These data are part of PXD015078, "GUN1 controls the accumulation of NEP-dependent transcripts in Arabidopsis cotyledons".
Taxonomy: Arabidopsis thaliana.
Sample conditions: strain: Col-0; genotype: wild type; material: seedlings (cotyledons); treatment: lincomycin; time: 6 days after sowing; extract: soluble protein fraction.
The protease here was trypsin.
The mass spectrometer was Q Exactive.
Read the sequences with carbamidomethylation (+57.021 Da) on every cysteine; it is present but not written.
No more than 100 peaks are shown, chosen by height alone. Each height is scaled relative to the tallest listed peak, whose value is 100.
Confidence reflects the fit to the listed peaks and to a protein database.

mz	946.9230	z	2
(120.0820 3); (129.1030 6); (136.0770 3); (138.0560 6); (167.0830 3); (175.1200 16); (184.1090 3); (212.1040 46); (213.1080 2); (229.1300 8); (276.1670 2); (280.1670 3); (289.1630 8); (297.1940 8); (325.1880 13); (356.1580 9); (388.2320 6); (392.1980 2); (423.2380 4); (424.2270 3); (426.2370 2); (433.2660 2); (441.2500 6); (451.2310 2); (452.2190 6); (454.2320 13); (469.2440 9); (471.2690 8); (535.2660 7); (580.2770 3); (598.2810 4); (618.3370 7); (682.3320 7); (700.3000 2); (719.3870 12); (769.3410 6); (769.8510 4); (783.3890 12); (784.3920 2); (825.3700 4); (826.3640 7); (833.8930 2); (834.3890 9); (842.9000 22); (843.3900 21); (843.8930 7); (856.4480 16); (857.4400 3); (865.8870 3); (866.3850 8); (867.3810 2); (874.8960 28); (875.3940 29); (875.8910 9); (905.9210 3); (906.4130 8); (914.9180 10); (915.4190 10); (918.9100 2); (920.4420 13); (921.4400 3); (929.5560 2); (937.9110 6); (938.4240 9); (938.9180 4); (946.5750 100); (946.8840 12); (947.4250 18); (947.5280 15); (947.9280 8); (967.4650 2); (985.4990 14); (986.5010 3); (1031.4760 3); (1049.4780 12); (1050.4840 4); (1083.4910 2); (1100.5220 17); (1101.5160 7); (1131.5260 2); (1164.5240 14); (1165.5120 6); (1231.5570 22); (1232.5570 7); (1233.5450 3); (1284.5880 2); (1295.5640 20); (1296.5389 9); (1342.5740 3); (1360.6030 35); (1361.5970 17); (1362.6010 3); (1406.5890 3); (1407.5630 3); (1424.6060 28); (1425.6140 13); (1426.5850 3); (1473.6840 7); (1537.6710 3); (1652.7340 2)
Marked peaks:
m/z 175.1200: y1 +R
m/z 289.1630: y2 +N
m/z 388.2320: y3 +V
m/z 535.2660: y4 +M[Oxidation]
m/z 682.3320: y5 +F
m/z 783.3890: y6 +T
m/z 920.4420: y7 +H
m/z 1049.4780: y8 +E
m/z 1164.5240: y9 +D
m/z 1295.5640: y10 +M
m/z 1424.6060: y11 +E
m/z 1537.6710: y12 +I
m/z 769.3410: y12^2
m/z 826.3640: y13^2 +N
m/z 874.8960: y14^2 +P
m/z 356.1580: b4
m/z 469.2440: b5 +I
m/z 598.2810: b6 +E
m/z 471.2690: y4-CH4SO
m/z 618.3370: y5-CH4SO
m/z 719.3870: y6-CH4SO
m/z 856.4480: y7-CH4SO
m/z 1031.4760: y8-H2O
m/z 1100.5220: y9-CH4SO
m/z 1231.5570: y10-CH4SO
m/z 1360.6030: y11-CH4SO
m/z 1406.5890: y11-H2O
m/z 1407.5630: y11-NH3
m/z 1473.6840: y12-CH4SO
m/z 842.9000: y14-CH4SO^2
m/z 865.8870: y14-H2O^2
m/z 866.3850: y14-NH3^2
m/z 451.2310: b5-H2O
m/z 452.2190: b5-NH3
m/z 580.2770: b6-H2O
m/z 441.2500: a5
m/z 914.9180: p-CH4SO^2
m/z 937.9110: p-H2O^2
m/z 938.4240: p-NH3^2
m/z 325.1880: internal PNI
m/z 454.2320: internal PNIE
m/z 700.3000: internal PNIEMD
m/z 120.0820: immonium F
m/z 784.3920: y6+i
m/z 875.3940: y14^2+i
m/z 875.8910: y14^2+2i
m/z 915.4190: p-CH4SO^2+i
m/z 921.4400: y7+i
m/z 938.9180: p-NH3^2+i
m/z 1050.4840: y8+i
m/z 1101.5160: y9-CH4SO+i
m/z 1232.5570: y10-CH4SO+i
m/z 1361.5970: y11-CH4SO+i
m/z 1362.6010: y11-CH4SO+2i
m/z 1425.6140: y11+i
Top candidate: GSPNIEMDEHTFM[Oxidation]VNR (confident)
Modified residues: oxidation on M13; Elemental formula: C78H121N23O28S2; Calculated mass: 1891.8193 Da; Matched intensity: 60%; Measured neutral mass: 1891.831 Da; Order not fixed by the main ion series: G1-S2